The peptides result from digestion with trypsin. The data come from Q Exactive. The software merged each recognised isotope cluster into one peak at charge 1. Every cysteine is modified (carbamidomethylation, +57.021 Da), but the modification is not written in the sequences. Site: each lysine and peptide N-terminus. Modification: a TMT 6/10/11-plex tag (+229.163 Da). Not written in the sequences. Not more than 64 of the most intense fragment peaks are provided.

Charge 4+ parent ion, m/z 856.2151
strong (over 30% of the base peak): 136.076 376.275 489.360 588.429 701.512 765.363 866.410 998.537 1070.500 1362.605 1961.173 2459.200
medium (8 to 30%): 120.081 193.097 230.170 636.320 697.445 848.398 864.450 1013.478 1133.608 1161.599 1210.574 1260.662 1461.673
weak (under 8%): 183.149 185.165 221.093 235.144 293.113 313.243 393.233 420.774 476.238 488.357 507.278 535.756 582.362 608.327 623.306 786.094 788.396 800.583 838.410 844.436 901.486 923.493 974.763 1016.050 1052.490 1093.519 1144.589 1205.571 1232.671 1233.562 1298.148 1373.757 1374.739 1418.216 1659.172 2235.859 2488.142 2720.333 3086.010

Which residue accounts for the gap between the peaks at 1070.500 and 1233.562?
The residue mass of tyrosine (Y) is 163.063, which matches the gap of 163.062.

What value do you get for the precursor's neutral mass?
Result 3420.831 Da; calc: (m/z − 1.00728) × 4.

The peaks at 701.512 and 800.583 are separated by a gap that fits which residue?
The distance between the peaks is 99.071, which fits the residue mass of valine (V), 99.068.

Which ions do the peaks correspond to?
mz,ion
376.275,y1
489.360,y2
588.429,y3
701.512,y4
800.583,y5
1961.173,y13
393.233,b1
507.278,b2
636.320,b3
765.363,b4
866.410,b5
1013.478,b6
1070.500,b7
1233.562,b8
1362.605,b9
1461.673,b10
2459.200,b17
848.398,b5-H2O
1052.490,b7-H2O
608.327,a3
838.410,a5
1205.571,a8
193.097,int(GY-CO)
221.093,int(GY)
293.113,int(YE)
697.445,int(PIKE)
120.081,immonium F
136.076,immonium Y
230.170,tag ion

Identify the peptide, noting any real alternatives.
YNEETFGYEVPIKEEGDYVLVLK (almost certain, 99%)

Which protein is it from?
Malectin (MLEC, Q14165), residues 104 to 126.

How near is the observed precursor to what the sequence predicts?
The theoretical value, m/z 856.2151, yields a relative error of 0.0 ppm.